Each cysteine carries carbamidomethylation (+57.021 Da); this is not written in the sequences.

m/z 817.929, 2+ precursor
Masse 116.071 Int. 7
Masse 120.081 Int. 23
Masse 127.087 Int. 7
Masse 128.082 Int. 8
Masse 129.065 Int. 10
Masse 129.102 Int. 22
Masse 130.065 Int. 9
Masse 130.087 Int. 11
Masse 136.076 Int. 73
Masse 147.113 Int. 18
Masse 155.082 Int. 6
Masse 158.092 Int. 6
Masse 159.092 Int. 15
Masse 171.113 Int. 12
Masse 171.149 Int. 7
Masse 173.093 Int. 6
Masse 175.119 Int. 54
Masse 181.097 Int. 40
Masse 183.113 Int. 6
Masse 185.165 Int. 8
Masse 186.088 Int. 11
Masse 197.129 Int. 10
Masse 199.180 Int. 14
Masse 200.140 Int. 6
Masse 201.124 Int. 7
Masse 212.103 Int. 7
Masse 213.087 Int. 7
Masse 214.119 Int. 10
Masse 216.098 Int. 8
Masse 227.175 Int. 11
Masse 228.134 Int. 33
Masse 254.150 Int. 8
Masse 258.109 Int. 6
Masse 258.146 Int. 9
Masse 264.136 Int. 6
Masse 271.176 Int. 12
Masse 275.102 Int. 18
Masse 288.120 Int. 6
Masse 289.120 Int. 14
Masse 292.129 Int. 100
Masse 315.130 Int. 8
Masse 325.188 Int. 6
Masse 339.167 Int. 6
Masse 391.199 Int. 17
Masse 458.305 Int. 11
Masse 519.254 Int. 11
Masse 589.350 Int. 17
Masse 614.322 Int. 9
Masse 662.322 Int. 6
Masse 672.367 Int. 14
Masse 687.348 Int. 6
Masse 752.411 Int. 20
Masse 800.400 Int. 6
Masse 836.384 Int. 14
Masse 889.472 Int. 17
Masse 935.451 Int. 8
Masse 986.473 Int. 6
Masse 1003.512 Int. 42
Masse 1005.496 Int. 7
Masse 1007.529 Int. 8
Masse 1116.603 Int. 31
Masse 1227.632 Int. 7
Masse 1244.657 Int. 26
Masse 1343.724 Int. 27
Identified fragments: y1 +R 175.119 | y4 +GLI 458.305 | y5 +M 589.350 | y6 +Y 752.411 | y7 +H 889.472 | y8 +N 1003.512 | y9 +I 1116.603 | y10 +Q 1244.657 | y11 +V 1343.724 | y11(2+) 672.367 | b2 +YQ 292.129 | b3 +V 391.199 | b4 +Q 519.254 | y1-17 158.092 | y2-17 271.176 | y10-17 1227.632 | b2-17 275.102 | a2 264.136 | int GL 171.113 | int LI-28 199.180 | int QV-28 200.140 | int LI 227.175 | int QV 228.134 | immonium Y 136.076
Candidates:
1. YQVQINHYMGLIR - 0.99
Chemical formula: C74H115N21O19S
Intensity explained: 60%
Bonds covered: 9 of 12
Residues whose order the peaks leave open: Y1-Q2, G10-I12

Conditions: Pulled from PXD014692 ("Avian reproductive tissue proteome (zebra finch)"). The sample under study is from Taeniopygia guttata. Conditions of this sample: run type: fraction series; extract: RIPA buffer protein extract, SDS-PAGE in-gel tryptic digest. The enzyme used for digestion was trypsin. Instrument = Q Exactive; fragmentation = HCD.